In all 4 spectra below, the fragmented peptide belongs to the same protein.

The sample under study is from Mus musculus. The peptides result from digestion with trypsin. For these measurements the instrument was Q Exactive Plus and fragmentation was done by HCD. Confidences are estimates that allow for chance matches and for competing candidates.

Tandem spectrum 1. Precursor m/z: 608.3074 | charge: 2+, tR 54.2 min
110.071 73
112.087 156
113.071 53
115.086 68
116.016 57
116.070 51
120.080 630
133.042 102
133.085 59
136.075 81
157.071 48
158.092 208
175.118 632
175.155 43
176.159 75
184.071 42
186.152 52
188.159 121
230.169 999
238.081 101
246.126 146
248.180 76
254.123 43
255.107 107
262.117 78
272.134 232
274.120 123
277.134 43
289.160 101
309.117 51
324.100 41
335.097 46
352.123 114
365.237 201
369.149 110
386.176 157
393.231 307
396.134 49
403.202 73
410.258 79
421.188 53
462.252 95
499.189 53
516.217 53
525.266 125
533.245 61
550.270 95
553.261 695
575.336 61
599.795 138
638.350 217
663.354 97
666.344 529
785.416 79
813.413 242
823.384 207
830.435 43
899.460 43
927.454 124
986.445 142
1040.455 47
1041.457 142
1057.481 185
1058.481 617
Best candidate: (tmt)-YC(cam)LFNNR
Match confidence: almost certain
Annotated peaks: 175.118 = y1 | 289.160 = y2 | 403.202 = y3 | 550.270 = y4 | 663.354 = y5 | 823.384 = y6 | 393.231 = b1 | 553.261 = b2 | 666.344 = b3 | 813.413 = b4 | 927.454 = b5 | 158.092 = y1-NH3 | 272.134 = y2-NH3 | 386.176 = y3-NH3 | 533.245 = y4-NH3 | 365.237 = a1 | 525.266 = a2 | 638.350 = a3 | 785.416 = a4 | 899.460 = a5 | 599.795 = precursor-NH3++ | 246.126 = int(C(cam)L-CO) | 262.117 = int(FN) | 274.120 = int(C(cam)L) | 421.188 = int(C(cam)LF) | 112.087 = imm R-NH3 | 120.080 = imm F | 133.042 = imm C(cam) | 136.075 = imm Y | 230.169 = whole tag

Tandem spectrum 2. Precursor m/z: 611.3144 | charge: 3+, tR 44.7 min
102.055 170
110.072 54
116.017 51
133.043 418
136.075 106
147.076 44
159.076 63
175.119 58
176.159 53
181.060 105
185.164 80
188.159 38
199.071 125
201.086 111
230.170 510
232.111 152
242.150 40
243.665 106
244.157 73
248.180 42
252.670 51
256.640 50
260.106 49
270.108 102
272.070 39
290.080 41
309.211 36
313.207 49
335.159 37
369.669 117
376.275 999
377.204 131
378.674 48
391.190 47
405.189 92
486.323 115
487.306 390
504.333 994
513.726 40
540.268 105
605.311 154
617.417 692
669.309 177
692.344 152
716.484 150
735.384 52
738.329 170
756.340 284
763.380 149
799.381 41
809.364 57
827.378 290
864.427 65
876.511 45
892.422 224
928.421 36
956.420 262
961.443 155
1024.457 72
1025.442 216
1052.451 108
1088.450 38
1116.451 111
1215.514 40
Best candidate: (tmt)-M(ox)YESAEC(cam)VIQK(tmt)
Match confidence: almost certain
Annotated peaks: 376.275 = y1 | 504.333 = y2 | 252.670 = y2++ | 617.417 = y3 | 309.211 = y3++ | 716.484 = y4 | 876.511 = y5 | 377.204 = b1 | 540.268 = b2 | 669.309 = b3 | 756.340 = b4 | 827.378 = b5 | 956.420 = b6 | 1116.451 = b7 | 1215.514 = b8 | 486.323 = y2-H2O | 487.306 = y2-NH3 | 244.157 = y2-NH3++ | 692.344 = b4-CH4SO | 738.329 = b4-H2O | 763.380 = b5-CH4SO | 809.364 = b5-H2O | 892.422 = b6-CH4SO | 1052.451 = b7-CH4SO | 799.381 = a5 | 928.421 = a6 | 1088.450 = a7 | 605.311 = precursor-H2O+++ | 159.076 = int(SA) | 201.086 = int(AE) | 232.111 = int(C(cam)V-CO) | 242.150 = int(IQ) | 260.106 = int(C(cam)V) | 272.070 = int(EC(cam)-H2O) | 290.080 = int(EC(cam)) | 102.055 = imm E | 133.043 = imm C(cam) | 136.075 = imm Y | 230.170 = whole tag

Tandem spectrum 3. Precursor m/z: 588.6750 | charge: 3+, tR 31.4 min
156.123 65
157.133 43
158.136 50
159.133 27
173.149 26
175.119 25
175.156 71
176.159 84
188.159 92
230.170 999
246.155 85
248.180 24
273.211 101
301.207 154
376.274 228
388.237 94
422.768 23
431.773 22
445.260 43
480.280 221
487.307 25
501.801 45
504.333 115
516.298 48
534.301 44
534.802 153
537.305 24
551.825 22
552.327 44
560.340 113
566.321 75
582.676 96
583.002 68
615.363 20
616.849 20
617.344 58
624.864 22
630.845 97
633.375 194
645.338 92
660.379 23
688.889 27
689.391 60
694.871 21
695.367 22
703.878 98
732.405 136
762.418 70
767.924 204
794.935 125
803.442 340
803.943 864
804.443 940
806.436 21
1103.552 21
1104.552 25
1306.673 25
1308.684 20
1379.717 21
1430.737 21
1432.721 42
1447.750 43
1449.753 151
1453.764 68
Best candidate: (tmt)-ASGAEK(tmt)EEQK(tmt)
Match confidence: almost certain
Annotated peaks: 376.274 = y1 | 504.333 = y2 | 633.375 = y3 | 762.418 = y4 | 560.340 = y5++ | 624.864 = y6++ | 660.379 = y7++ | 688.889 = y8++ | 732.405 = y9++ | 301.207 = b1 | 388.237 = b2 | 445.260 = b3 | 516.298 = b4 | 645.338 = b5 | 501.801 = b6++ | 566.321 = b7++ | 630.845 = b8++ | 694.871 = b9++ | 487.307 = y2-NH3 | 615.363 = y3-H2O | 551.825 = y5-NH3++ | 273.211 = a1 | 617.344 = a5 | 582.676 = precursor-H2O+++ | 583.002 = precursor-NH3+++ | 230.170 = whole tag | 695.367 = b9++ isotope

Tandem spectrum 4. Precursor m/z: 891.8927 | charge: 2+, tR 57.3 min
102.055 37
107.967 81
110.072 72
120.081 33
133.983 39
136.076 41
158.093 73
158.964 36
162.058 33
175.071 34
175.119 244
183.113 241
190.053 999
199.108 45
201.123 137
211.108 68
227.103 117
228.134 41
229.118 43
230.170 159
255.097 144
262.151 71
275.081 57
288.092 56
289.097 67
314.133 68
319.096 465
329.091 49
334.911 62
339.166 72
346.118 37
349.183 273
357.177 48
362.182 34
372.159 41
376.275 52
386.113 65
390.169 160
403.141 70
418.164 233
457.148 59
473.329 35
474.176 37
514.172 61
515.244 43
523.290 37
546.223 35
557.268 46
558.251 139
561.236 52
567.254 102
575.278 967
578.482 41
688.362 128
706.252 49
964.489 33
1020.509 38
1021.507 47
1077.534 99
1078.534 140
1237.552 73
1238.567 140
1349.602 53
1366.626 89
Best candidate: (ac)-M(ox)EVQC(cam)GGAGFIPESSR
Match confidence: almost certain
Annotated peaks: 175.119 = y1 | 262.151 = y2 | 349.183 = y3 | 575.278 = y5 | 688.362 = y6 | 1020.509 = y10 | 1077.534 = y11 | 1237.552 = y12 | 190.053 = b1 | 319.096 = b2 | 418.164 = b3 | 546.223 = b4 | 706.252 = b5 | 158.093 = y1-NH3 | 557.268 = y5-H2O | 558.251 = y5-NH3 | 255.097 = b2-CH4SO | 162.058 = a1 | 390.169 = a3 | 175.071 = int(SS) | 199.108 = int(PE-CO) | 201.123 = int(EV-CO) | 211.108 = int(EV-H2O) | 227.103 = int(PE) | 228.134 = int(VQ) | 229.118 = int(EV) | 275.081 = int(C(cam)GG) | 289.097 = int(QC(cam)) | 314.133 = int(PES) | 339.166 = int(EVQ-H2O) | 346.118 = int(QC(cam)G) | 357.177 = int(EVQ) | 403.141 = int(QC(cam)GG) | 102.055 = imm E | 120.081 = imm F | 1021.507 = y10 isotope

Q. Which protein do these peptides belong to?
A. GTPase IMAP family member 4 (Gimap4, Q99JY3).

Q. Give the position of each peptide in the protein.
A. MEVQCGGAGFIPESSR (1-16), YCLFNNR (186-192), ASGAEKEEQK (193-202), MYESAECVIQK (225-235).

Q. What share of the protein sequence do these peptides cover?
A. 44 of 328 residues; coverage 13%.